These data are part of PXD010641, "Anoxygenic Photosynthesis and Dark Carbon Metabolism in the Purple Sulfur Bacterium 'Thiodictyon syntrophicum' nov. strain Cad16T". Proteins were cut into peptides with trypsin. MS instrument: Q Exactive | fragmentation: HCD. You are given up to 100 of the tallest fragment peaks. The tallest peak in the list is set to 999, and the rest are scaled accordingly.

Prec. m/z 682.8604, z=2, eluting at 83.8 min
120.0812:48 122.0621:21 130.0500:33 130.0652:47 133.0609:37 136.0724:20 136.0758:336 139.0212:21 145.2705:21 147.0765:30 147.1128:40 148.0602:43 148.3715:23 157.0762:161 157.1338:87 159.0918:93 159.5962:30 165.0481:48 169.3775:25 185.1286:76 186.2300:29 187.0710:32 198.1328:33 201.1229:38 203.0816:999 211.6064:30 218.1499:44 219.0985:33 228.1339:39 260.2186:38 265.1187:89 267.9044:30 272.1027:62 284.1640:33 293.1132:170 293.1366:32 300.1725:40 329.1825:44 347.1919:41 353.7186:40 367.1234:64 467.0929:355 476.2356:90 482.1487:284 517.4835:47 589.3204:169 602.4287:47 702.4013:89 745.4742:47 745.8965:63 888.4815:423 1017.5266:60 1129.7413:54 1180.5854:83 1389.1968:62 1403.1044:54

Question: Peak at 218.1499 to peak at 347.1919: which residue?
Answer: Here the gap is 129.0420, a match for glutamate (E) with its residue mass of 129.0426.

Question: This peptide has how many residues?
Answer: Its length is 11 residues.

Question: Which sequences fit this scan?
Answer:
1) LAYEWLLEEAK: 99%

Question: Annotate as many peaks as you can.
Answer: imm. Y (136.0758), y1 (147.1128), a2 (157.1338), imm. W (159.0918), b2 (185.1286), y2-NH3 (201.1229), y2 (218.1499), y3-H2O (329.1825), y3 (347.1919), y4 (476.2356), y5 (589.3204), y6 (702.4013), y7 (888.4815), y8 (1017.5266), y9 (1180.5854)

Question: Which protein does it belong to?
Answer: Uncharacterized protein (THSYN_26705, A0A2K8UFA4), residues 20 to 30.